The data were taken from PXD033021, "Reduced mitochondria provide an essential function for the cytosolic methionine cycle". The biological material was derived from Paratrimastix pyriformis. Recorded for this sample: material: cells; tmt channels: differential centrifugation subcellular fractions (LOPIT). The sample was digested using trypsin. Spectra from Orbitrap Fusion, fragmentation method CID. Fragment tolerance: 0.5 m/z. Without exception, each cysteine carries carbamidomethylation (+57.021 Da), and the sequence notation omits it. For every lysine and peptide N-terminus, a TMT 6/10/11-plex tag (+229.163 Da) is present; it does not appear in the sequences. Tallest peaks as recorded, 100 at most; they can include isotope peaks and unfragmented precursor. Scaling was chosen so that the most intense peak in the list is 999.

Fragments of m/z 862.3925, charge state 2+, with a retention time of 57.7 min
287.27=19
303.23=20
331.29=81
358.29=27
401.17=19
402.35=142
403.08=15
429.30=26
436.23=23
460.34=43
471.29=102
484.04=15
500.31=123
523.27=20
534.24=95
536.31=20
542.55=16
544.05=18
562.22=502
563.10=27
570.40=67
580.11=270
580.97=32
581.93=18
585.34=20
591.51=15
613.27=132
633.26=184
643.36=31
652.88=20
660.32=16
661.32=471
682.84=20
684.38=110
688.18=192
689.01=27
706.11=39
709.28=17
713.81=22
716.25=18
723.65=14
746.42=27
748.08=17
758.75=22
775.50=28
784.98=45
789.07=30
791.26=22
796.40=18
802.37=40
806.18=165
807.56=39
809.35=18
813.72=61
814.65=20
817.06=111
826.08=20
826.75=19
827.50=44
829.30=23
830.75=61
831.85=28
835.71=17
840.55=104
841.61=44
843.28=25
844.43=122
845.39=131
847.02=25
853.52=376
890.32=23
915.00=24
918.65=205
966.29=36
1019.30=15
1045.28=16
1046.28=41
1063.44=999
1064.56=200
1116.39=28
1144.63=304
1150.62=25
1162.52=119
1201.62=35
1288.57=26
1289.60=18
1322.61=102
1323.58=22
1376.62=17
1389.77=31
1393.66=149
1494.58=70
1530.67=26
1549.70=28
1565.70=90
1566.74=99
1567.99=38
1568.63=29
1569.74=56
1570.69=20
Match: TACVPCPEGSTCR
Match confidence: near certain
Chemical formula: C65[13C]4H115N20[15N]O24S3 | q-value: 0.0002 | Source protein: Tyrosine-protein kinase ephrin type A/B receptor-like domain-containing protein (PAPYR_10090, A0ABQ8U6M8) | Residues: 841-853 | Species: Paratrimastix pyriformis
Peak assignments:
303.23,a1
331.29,b1
402.35,b2
436.23,y3
523.27,y4
534.24,a3
562.22,b3
563.10,b3 isotope
580.11,y5
580.97,y5 isotope
633.26,a4
643.36,b4-H2O
661.32,b4
806.18,y7
853.52,p-H2O 2+
918.65,b6
966.29,y8
1063.44,y9
1064.56,y9 isotope
1144.63,b8
1162.52,y10
1201.62,b9
1288.57,b10
1289.60,b10 isotope
1322.61,y11
1323.58,y11 isotope
1389.77,b11
1393.66,y12
1549.70,b12